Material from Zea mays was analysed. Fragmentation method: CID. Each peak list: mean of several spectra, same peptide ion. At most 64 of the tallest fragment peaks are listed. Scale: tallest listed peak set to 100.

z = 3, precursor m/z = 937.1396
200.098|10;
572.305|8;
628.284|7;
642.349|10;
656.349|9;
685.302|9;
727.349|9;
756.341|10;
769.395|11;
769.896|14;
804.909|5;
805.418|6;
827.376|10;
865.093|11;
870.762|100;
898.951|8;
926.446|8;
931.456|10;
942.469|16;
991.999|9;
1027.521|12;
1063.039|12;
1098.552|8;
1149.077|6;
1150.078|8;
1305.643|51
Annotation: b2 200.098; y10²⁺ 572.305; y6 642.349; y12²⁺ 656.349; b7 685.302; b8 756.341; y14²⁺ 769.395; y14²⁺ 13C 769.896; y15²⁺ 804.909; y15²⁺ 13C 805.418; b9 827.376; y26³⁺ 870.762; y17²⁺ 898.951; b10 926.446; precursor-NH3³⁺ 931.456; y18²⁺ 942.469; y19²⁺ 991.999; y20²⁺ 1027.521; y21²⁺ 1063.039; y22²⁺ 1098.552; y23²⁺ 1149.077; y26²⁺ 1305.643
Candidate: AQPDTTAAAVSTSAPEPAPEFKPPPGFK [fairly high]
Modified residues: none
Chemical formula: C127H193N31O41
Residues the ladder does not order: A1-Q2, P3-T5, T12-S13, P15-E16, P17-A18, P19-K22, P23-K28